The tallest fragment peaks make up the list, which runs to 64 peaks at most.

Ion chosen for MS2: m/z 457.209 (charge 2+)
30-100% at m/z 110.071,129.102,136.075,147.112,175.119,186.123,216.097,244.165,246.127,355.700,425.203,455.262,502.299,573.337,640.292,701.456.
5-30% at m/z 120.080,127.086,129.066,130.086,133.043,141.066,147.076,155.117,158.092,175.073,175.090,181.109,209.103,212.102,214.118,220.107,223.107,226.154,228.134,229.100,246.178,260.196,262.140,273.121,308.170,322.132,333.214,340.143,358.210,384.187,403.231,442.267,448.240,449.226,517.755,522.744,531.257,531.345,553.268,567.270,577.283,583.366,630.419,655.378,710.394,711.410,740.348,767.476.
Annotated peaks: {"y1+ +K": 147.112, "y2+ +D": 262.140, "y3+ +Y": 425.203, "y4+ +Q": 553.268, "y5+ +S": 640.292, "y1-H2O+": 129.102, "y1-NH3+": 130.086, "a1+": 133.043, "a2+": 246.127, "Imm-Y": 136.075}
Hits:
* C[Carbamidomethyl]LSQYDK | near certain
Monoisotopic mass: 912.4011 Da
Share of listed intensity explained: 27%
Backbone bonds with an ion: 5 of 6
Residues whose order the peaks leave open: C1-L2

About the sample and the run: Source organism: Arabidopsis thaliana. Sample details: genotype: PRR9:PRR9-GFP transgenic; material: seedlings; treatment: blue light 40 µmol m-2 s-1; time: 5 h blue light from ZT0 (ZT5); medium: MS medium with 3% sucrose; extract: GFP-Trap immunoprecipitation of PRR9-GFP, on-bead trypsin digest. The proteins had been digested by trypsin. Fragmentation by HCD; spectra measured on Orbitrap Fusion Lumos.